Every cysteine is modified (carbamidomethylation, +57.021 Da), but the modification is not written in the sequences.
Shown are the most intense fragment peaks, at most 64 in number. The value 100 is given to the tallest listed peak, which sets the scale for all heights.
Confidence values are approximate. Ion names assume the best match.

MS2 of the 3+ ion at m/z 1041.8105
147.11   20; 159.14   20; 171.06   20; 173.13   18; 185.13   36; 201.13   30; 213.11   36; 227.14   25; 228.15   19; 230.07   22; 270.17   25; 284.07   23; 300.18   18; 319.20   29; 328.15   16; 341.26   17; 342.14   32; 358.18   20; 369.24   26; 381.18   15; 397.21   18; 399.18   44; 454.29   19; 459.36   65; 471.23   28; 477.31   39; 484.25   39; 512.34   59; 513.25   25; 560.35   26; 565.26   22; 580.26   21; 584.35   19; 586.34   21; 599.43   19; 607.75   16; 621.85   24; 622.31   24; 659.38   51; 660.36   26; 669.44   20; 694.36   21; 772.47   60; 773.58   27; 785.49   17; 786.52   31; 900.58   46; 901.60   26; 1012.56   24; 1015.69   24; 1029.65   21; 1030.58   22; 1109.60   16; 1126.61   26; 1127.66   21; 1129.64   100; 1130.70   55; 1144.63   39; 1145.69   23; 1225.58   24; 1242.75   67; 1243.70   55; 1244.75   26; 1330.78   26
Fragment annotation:
147.11  y1+ +K
319.20  y3+ +TA
213.11  b2+ +DP
342.14  b3+ +E
399.18  b4+ +G
512.34  b5+ +L
659.38  b6+ +F
772.47  b7+ +L
900.58  b8+ +Q
1015.69  b9+ +D
1129.64  b10+ +N
1242.75  b11+ +I
381.18  b4-H2O+
1225.58  b11-NH3+
185.13  a2+
513.25  b5+ M+1
660.36  b6+ M+1
773.58  b7+ M+1
901.60  b8+ M+1
1130.70  b10+ M+1
1243.70  b11+ M+1
Likeliest peptide: DPEGLFLQDNIVAEFSVDENGHM[Oxidation]CATAK [90%]
PTMs: oxidation on M23; Chemical formula: C133H203N35O48S2; Monoisotopic mass: 3122.3961 Da; Precursor mass error: +4.3 ppm; Bond coverage: 12 of 27; Observed mass: 3122.410 Da; Stretches of unproven order: D1-P2, V12-A25, T26-A27

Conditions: Enzyme: trypsin. Tandem mass spectra were obtained by HCD. Fragment tolerance: 0.5 m/z.